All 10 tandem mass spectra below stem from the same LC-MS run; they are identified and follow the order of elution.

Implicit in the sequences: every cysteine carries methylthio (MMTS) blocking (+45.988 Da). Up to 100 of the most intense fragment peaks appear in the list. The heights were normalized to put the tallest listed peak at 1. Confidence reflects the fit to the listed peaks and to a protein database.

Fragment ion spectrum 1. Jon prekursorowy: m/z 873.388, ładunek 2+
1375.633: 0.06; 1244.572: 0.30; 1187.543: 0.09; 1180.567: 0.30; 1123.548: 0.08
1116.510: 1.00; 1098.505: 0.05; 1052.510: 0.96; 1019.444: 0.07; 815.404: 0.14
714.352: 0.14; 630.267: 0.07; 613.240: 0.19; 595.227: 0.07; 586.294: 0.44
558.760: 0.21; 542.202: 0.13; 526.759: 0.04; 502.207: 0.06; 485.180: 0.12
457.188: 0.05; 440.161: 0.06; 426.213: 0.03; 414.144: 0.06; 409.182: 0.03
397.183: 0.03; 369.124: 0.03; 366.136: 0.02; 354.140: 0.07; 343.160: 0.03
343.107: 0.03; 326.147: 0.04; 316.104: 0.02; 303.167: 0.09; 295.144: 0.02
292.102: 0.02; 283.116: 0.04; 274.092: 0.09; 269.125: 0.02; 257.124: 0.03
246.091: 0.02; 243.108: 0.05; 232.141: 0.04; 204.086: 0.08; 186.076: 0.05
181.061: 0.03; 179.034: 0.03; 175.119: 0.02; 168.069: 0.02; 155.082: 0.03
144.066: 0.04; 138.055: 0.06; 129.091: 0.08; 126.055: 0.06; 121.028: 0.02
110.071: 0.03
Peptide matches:
1) GAAGNMGAPGM[Oxidation]TGAPGEAGR | confident, 99%
Backbone bonds with an ion: 10 of 19
Residues whose order the peaks leave open: G1-G4, N5-M6, G10-M11, G13-A14, P15-A18
Peaks accounted for:
175.119  y1
232.141  y2
586.294  y6
714.352  y8
815.404  y9
1019.444  y11
1116.510  y12
558.760  y12^2
1187.543  y13
1244.572  y14
257.124  b4
502.207  b6
630.267  b8
1052.510  y12-CH4SO
1098.505  y12-H2O
526.759  y12-CH4SO^2
1123.548  y13-CH4SO
1180.567  y14-CH4SO
354.140  b5-NH3
485.180  b6-NH3
542.202  b7-NH3
613.240  b8-NH3
155.082  int. PG
243.108  int. AGN
246.091  int. NM

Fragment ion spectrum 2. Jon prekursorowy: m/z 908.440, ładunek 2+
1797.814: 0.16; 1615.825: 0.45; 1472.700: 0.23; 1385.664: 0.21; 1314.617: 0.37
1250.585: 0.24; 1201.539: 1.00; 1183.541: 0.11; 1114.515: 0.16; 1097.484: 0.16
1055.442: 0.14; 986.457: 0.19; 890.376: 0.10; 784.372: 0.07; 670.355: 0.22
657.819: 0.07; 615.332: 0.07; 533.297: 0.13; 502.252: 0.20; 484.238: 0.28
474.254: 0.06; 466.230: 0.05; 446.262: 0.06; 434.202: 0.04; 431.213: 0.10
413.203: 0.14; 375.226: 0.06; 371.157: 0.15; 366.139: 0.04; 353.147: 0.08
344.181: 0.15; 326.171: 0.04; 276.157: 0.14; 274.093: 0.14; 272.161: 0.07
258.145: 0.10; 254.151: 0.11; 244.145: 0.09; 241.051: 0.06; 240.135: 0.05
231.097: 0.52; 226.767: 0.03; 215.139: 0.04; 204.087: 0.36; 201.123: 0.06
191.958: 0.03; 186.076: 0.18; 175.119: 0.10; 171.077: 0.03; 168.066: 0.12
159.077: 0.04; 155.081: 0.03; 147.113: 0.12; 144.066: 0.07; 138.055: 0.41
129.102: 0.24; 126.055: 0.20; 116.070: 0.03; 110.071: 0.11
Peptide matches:
1) TELSAISQNSDHSAVEK | confident, 99%
Backbone bonds with an ion: 13 of 16
Residues whose order the peaks leave open: T1-E2, N9-D11
Peaks accounted for:
147.113  y1
276.157  y2
375.226  y3
446.262  y4
533.297  y5
670.355  y6
986.457  y9
1114.515  y10
1201.539  y11
1314.617  y12
657.819  y12^2
1385.664  y13
1472.700  y14
231.097  b2
344.181  b3
431.213  b4
502.252  b5
615.332  b6
129.102  y1-H2O
258.145  y2-H2O
1097.484  y10-NH3
1183.541  y11-H2O
326.171  b3-H2O
413.203  b4-H2O
484.238  b5-H2O
474.254  a5
159.077  int. SA
201.123  int. LS
254.151  int. LSA-H2O
272.161  int. LSA
110.071  immonium H

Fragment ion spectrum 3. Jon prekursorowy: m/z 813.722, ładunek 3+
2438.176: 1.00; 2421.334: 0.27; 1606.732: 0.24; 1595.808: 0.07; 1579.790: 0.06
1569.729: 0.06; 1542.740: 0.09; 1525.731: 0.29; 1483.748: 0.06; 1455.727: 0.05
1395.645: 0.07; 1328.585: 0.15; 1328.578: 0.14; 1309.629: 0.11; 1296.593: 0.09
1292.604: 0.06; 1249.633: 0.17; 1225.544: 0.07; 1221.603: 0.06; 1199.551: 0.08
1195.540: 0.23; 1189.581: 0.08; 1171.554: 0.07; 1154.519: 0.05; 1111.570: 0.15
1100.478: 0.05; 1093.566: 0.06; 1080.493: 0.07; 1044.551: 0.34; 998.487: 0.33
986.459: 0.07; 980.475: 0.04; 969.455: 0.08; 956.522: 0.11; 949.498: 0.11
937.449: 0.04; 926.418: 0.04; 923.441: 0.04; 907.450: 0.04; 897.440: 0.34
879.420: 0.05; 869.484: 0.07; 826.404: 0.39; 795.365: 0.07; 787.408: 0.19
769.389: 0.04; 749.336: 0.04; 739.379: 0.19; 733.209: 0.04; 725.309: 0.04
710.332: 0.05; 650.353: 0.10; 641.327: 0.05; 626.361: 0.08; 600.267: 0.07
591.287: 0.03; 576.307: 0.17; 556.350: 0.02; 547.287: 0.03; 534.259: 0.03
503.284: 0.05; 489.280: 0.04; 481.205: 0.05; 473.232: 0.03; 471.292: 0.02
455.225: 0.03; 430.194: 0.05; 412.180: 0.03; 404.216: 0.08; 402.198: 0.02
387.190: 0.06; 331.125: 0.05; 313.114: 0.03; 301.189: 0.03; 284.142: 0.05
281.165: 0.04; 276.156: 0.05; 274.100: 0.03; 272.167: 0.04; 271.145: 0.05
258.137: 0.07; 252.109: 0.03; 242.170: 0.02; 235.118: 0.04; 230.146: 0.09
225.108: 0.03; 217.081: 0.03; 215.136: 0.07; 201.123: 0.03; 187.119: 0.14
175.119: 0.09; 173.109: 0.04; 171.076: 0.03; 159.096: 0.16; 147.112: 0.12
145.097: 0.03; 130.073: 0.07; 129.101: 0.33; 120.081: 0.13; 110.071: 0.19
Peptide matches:
1) TGSAGQPHSYNVELTASYSSQVR | confident, 99%
Backbone bonds with an ion: 11 of 22
Residues whose order the peaks leave open: T1-Q6, P7-N11, S20-V22
Peaks accounted for:
175.119  y1
489.280  y4
576.307  y5
739.379  y6
826.404  y7
897.440  y8
998.487  y9
1111.570  y10
969.455  y17^2
1100.478  b11
1199.551  b12
600.267  b12^2
1328.585  b13
1542.740  b15
879.420  y8-H2O
980.475  y9-H2O
1093.566  y10-H2O
547.287  y10-H2O^2
923.441  b18-H2O^2
1171.554  a12
402.198  int. SSQV
110.071  immonium H

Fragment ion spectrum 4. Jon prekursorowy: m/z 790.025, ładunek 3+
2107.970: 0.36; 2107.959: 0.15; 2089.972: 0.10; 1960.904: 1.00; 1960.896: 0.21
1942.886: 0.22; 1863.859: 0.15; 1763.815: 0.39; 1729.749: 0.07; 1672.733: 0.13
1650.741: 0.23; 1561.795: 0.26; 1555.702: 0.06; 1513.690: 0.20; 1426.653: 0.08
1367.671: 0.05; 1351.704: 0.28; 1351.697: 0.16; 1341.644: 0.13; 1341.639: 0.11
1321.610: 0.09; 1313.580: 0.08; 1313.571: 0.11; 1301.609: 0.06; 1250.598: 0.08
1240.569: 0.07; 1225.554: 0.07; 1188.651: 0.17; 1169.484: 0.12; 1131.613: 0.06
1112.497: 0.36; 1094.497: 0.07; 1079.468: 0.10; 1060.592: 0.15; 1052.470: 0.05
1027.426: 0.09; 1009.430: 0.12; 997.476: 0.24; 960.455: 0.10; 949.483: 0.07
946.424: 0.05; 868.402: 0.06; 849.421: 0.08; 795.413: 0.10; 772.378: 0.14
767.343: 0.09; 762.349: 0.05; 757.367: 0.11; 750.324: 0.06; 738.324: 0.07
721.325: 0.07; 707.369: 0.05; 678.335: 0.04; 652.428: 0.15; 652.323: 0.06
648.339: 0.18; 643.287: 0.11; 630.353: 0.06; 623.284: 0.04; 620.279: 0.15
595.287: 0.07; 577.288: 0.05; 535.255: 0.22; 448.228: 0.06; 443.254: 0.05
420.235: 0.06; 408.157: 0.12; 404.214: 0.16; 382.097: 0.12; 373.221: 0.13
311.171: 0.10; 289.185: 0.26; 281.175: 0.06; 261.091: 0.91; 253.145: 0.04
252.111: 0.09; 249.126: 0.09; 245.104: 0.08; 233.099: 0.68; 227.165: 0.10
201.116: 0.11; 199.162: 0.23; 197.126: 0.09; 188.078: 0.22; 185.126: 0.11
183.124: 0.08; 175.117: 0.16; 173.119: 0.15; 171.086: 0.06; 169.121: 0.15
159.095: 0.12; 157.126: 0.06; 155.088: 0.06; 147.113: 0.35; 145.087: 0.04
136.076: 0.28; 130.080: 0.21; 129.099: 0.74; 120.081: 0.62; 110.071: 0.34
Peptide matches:
1) MEFPVNHGDTKDDSFIMDAAK | confident, 99%
Backbone bonds with an ion: 15 of 20
Residues whose order the peaks leave open: M1-E2, V5-N6, G8-D9, D13-S14
Peaks accounted for:
147.113  y1
289.185  y3
404.214  y4
535.255  y5
648.339  y6
795.413  y7
997.476  y9
1112.497  y10
1240.569  y11
1341.639  y12
1513.690  y14
1650.741  y15
1863.859  y17
1960.904  y18
2107.970  y19
261.091  b2
408.157  b3
1027.426  b9
1094.497  y10-H2O
1942.886  y18-H2O
2089.972  y19-H2O
1009.430  b9-H2O
620.279  b11-NH3^2
233.099  a2
252.111  int. NH
311.171  int. PVN
448.228  int. PVNH
110.071  immonium H
120.081  immonium F

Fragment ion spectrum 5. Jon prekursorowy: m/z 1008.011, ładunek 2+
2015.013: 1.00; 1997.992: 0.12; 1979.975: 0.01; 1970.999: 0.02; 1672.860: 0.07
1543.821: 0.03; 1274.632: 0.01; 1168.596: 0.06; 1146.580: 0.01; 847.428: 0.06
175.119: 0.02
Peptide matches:
1) NIDELRQALDQNSETLR | fairly confident, 90%
Backbone bonds with an ion: 6 of 16
Residues whose order the peaks leave open: N1-D3, L5-R6, A8-D10, Q11-L16
Peaks accounted for:
175.119  y1
847.428  y7
1146.580  y10
1274.632  y11
1543.821  y13
1672.860  y14
1168.596  b10
2015.013  p

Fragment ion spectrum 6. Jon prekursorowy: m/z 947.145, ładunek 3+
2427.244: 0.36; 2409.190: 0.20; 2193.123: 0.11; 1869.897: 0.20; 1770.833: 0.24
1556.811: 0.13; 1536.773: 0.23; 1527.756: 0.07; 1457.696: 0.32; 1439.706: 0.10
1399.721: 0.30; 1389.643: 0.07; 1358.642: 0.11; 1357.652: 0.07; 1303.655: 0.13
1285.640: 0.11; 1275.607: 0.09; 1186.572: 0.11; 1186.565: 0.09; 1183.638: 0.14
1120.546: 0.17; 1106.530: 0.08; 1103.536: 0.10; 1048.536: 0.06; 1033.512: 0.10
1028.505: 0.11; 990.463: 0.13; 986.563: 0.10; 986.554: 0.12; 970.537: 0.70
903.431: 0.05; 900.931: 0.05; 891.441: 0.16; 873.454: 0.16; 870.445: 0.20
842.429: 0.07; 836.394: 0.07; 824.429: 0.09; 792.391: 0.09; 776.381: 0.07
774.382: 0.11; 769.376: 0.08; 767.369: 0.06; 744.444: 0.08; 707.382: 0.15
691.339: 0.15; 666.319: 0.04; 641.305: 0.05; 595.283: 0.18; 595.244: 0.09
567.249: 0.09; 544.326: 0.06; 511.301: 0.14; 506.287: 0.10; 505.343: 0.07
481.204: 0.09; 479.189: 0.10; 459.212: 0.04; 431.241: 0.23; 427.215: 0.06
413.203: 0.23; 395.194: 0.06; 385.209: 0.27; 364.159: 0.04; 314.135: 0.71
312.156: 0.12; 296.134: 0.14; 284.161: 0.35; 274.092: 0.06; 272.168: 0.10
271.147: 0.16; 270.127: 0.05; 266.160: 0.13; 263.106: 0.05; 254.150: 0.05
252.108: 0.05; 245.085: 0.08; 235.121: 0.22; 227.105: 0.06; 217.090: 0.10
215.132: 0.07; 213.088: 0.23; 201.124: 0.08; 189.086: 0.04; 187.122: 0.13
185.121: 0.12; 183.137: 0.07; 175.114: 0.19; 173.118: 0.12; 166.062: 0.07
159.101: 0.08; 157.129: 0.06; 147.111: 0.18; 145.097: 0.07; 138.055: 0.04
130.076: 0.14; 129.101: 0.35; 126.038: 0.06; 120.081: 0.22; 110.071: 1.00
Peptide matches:
1) TPDVPHEDVITVHSENVPESLIFHK | confident, 99%
Backbone bonds with an ion: 15 of 24
Residues whose order the peaks leave open: T1-D3, P5-H6, E7-V9, T11-V12, P18-E19, S20-L21, F23-H24
Peaks accounted for:
147.111  y1
431.241  y3
544.326  y4
744.444  y6
970.537  y8
1183.638  y10
1399.721  y12
1536.773  y13
2193.123  y19
2427.244  y21
314.135  b3
413.203  b4
990.463  b9
1103.536  b10
1303.655  b12
1527.756  b14
1770.833  b16
1869.897  b17
2409.190  b22
129.101  y1-H2O
266.160  y2-H2O
395.194  b4-H2O
1186.572  b11-H2O
1285.640  b12-H2O
385.209  a4
201.124  int. TV
213.088  int. PD
227.105  int. PE
235.121  int. PH
312.156  int. PDV
364.159  int. PHE
479.189  int. PHED
481.204  int. HEDV
511.301  int. LIFH
691.339  int. PHEDVI
110.071  immonium H
120.081  immonium F

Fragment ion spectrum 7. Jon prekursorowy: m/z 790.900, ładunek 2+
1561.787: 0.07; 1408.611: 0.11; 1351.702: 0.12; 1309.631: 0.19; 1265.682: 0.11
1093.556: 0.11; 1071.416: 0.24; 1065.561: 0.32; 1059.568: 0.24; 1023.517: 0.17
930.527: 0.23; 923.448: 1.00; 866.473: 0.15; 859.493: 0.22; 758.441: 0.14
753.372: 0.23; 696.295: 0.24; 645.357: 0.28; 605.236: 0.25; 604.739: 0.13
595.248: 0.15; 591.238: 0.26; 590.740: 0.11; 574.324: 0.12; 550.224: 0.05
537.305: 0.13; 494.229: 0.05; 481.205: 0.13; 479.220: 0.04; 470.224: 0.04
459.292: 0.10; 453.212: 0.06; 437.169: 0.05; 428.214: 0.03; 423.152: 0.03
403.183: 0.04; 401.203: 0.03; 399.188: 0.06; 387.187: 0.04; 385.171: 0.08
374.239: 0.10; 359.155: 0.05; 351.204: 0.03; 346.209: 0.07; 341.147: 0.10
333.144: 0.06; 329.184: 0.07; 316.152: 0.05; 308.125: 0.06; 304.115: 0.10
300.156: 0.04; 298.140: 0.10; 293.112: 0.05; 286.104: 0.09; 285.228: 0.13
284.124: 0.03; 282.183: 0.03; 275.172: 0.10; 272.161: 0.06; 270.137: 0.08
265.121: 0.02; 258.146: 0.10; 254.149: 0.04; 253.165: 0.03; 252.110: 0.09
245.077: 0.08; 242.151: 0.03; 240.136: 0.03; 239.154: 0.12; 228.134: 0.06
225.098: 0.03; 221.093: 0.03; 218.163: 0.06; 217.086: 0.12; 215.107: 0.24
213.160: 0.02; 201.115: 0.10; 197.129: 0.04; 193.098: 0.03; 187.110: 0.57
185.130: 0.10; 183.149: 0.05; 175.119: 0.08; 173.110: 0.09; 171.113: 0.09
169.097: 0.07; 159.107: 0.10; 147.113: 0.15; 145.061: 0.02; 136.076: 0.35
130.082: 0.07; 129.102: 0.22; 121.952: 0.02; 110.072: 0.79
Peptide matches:
1) DVSGYEATIADLQAK | fairly confident, 85%
2) another sequence or form | doubtful, 15%
Backbone bonds with an ion: 10 of 14
Residues whose order the peaks leave open: D1-G4, Q13-A14
Peaks accounted for:
147.113  y1
346.209  y3
459.292  y4
574.324  y5
645.357  y6
758.441  y7
859.493  y8
930.527  y9
1059.568  y10
359.155  b4
129.102  y1-H2O
329.184  y3-NH3
284.124  b3-H2O
341.147  b4-H2O
187.110  a2
300.156  int. IAD
308.125  int. SGY
401.203  int. TIAD
428.214  int. ADLQ
437.169  int. SGYE
136.076  immonium Y
Likely also present: VSESLAQLSEYVQK, 2+, precursor 790.90. Ions: y2 275.172, b3 316.152, y3 374.239, b4 403.183, y4 537.305, y9 1065.561, y11 1265.682

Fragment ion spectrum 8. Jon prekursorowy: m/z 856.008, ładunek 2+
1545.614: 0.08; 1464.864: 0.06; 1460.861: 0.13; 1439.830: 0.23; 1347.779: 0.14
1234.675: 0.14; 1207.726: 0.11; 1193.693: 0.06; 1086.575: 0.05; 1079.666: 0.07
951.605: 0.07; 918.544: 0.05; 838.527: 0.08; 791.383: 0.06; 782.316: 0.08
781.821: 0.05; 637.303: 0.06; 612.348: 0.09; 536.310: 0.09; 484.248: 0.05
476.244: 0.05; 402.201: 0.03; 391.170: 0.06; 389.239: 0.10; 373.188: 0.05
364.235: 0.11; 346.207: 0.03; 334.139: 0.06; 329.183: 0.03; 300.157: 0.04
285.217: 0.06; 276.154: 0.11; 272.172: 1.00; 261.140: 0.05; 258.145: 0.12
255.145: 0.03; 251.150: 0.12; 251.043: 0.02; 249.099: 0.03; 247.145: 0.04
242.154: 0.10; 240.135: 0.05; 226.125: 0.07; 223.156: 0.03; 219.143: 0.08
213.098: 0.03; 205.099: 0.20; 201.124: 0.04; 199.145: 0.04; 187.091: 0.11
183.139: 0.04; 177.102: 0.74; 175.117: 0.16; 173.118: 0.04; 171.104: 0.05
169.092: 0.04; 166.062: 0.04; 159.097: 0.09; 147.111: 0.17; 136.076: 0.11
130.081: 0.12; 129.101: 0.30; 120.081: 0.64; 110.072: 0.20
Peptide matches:
1) FVGSIQQLLIKPDPR | fairly confident, 90%
Backbone bonds with an ion: 9 of 14
Residues whose order the peaks leave open: F1-V2, G3-I5, P12-D13
Peaks accounted for:
175.117  y1
272.172  y2
484.248  y4
612.348  y5
838.527  y7
951.605  y8
1079.666  y9
1207.726  y10
1464.864  y13
247.145  b2
1439.830  b13
255.145  y2-NH3
373.188  b4-H2O
240.135  int. GSI-H2O
258.145  int. GSI
329.183  int. SIQ
120.081  immonium F

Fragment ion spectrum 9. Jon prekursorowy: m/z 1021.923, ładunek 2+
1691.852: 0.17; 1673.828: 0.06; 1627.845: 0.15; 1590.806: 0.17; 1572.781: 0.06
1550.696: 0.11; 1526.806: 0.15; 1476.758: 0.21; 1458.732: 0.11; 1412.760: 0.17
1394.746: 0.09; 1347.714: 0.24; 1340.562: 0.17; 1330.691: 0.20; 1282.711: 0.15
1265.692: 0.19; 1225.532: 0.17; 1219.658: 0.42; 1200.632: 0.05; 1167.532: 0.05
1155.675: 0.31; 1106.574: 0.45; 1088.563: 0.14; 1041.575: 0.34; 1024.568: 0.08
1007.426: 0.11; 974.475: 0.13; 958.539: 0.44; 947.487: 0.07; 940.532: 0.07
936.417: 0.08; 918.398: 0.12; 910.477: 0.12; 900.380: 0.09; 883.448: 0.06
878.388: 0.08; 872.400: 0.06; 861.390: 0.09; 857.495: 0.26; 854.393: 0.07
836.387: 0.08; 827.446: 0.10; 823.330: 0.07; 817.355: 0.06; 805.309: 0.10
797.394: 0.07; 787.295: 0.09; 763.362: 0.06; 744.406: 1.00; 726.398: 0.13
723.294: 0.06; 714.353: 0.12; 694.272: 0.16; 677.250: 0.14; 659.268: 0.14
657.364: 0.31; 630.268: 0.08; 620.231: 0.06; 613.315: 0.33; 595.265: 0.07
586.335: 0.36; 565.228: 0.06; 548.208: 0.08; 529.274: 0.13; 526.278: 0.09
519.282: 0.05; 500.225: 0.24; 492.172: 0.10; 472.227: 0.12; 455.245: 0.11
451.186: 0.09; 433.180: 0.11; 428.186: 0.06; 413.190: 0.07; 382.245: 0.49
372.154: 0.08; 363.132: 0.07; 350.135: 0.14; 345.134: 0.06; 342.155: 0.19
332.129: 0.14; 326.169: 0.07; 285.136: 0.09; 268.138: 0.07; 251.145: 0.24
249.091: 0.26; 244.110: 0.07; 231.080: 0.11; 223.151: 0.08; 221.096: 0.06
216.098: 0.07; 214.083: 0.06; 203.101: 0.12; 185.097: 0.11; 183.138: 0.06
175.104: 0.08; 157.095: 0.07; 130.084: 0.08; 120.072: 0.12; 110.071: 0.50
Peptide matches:
1) LCDDPLDAFEDEDSLSGR | fairly confident, 90%
Backbone bonds with an ion: 7 of 17
Residues whose order the peaks leave open: L1-D4, P5-L6, A8-F9, E12-D13, S14-R18
Peaks accounted for:
519.282  y5
763.362  y7
878.388  y8
1007.426  y9
1225.532  y11
1340.562  y12
1550.696  y14

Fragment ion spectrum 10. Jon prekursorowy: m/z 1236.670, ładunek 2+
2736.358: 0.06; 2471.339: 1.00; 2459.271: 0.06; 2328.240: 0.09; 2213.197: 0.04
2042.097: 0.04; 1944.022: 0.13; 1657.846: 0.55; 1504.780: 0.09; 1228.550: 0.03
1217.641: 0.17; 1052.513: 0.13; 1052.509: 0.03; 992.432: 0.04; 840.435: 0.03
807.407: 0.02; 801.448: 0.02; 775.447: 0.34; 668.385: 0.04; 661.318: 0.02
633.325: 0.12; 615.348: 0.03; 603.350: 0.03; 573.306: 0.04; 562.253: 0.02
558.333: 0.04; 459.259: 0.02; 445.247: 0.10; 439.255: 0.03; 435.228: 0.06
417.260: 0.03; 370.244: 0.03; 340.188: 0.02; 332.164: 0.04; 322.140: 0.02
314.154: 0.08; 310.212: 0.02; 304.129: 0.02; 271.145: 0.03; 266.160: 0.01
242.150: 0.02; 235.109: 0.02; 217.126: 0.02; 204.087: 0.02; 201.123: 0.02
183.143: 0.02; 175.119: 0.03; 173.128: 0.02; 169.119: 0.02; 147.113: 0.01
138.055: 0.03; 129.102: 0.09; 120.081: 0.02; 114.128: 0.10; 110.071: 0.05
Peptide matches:
1) VTMIIGAKPWLADVSDPLYVAGR | fairly confident, 90%
Backbone bonds with an ion: 7 of 22
Residues whose order the peaks leave open: V1-T2, A7-D16, P17-G22
Peaks accounted for:
175.119  y1
775.447  y7
201.123  b2
332.164  b3
445.247  b4
558.333  b5
615.348  b6
314.154  b3-H2O
668.385  b7-H2O
173.128  a2

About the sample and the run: The sample is from Acipenser baerii. Experimental condition: material: seminal plasma; treatment: LH-RH injection. Proteins were subjected to digestion with trypsin. The experiment used Orbitrap Exploris 480 as its mass spectrometer.